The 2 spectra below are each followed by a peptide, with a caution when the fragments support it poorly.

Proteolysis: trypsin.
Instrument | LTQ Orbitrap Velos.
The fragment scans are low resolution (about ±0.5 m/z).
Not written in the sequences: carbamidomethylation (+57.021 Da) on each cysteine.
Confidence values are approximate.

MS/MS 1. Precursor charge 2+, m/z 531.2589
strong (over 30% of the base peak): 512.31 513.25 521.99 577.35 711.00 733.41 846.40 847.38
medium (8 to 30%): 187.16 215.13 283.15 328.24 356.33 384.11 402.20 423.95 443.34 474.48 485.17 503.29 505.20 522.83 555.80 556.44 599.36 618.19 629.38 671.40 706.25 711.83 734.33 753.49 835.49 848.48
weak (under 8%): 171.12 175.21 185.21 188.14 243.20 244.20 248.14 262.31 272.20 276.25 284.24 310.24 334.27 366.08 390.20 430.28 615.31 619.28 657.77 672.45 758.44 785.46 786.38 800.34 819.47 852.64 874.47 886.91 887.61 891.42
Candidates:
1. Q[+0.9840]LLEGEESR	0.95
Elemental formula: C43H72N12O19; Error: -0.4 ppm; Precursor neutral mass: 1060.503 Da
Interpreted peaks:
175.21	y1
215.13	a2
243.20	b2
262.31	y2
328.24	a3
356.33	b3
485.17	b4
503.29	y4-NH3
521.99	p-H2O²⁺
577.35	y5
671.40	b6
706.25	y6
800.34	b7
819.47	y7
887.61	b8

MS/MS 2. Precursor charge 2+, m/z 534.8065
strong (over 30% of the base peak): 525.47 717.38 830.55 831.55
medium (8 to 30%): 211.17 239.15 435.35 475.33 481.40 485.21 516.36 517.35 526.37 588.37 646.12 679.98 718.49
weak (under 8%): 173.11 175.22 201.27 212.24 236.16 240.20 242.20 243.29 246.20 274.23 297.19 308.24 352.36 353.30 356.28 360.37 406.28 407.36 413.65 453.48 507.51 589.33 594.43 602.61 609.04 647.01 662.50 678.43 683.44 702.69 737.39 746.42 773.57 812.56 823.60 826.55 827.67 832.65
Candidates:
1. [+26.0157]-VILEIDNAR	0.75
2. anything else	0.25
Precursor neutral mass: 1067.598 Da
Interpreted peaks:
175.22	y1
211.17	a2
239.15	b2
246.20	y2
352.36	b3
353.30	b3+i
360.37	y3
453.48	a4
475.33	y4
481.40	b4
525.47	p-H2O²⁺
588.37	y5
589.33	y5+i
594.43	b5
717.38	y6
718.49	y6+i
830.55	y7
831.55	y7+i